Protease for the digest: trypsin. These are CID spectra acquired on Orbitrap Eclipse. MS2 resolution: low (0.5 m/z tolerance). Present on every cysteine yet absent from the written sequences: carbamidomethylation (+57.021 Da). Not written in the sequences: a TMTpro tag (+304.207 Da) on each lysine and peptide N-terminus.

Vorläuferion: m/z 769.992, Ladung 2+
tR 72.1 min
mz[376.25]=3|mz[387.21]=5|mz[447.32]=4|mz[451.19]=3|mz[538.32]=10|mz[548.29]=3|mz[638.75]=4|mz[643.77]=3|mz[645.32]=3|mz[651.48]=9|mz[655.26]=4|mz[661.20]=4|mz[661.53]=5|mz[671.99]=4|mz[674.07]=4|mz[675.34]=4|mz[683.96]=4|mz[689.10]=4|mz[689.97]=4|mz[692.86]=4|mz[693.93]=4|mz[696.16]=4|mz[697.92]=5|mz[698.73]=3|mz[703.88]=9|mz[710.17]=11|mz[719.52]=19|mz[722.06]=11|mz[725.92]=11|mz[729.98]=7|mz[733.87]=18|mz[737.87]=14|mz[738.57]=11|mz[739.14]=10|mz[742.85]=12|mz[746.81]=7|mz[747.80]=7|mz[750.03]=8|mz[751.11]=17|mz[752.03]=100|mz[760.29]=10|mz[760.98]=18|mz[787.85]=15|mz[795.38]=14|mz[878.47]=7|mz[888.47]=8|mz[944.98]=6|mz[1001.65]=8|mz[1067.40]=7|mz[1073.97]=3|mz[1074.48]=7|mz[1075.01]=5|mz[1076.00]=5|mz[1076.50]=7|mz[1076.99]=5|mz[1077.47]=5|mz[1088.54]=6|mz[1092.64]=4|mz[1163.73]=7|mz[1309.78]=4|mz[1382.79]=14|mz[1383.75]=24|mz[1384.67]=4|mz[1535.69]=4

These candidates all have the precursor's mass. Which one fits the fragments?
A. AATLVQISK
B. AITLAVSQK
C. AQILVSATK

The peptide is AATLVQISK (A). How many b and y ions does each candidate match? 14 for A, 5 for B and 6 for C.

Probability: 0.99
Assigned peaks: precursor-H2O++ (760.98) | b5 (760.29) | y2 (538.32) | y3 (651.48) | b6 (888.47) | b7 (1001.65) | y5 (878.47) | y8 (1163.73) | b8 (1088.54) | b4 (661.53) | y7 (1092.64) | b2 (447.32) | b3 (548.29) | b1 (376.25) | y1 (451.19)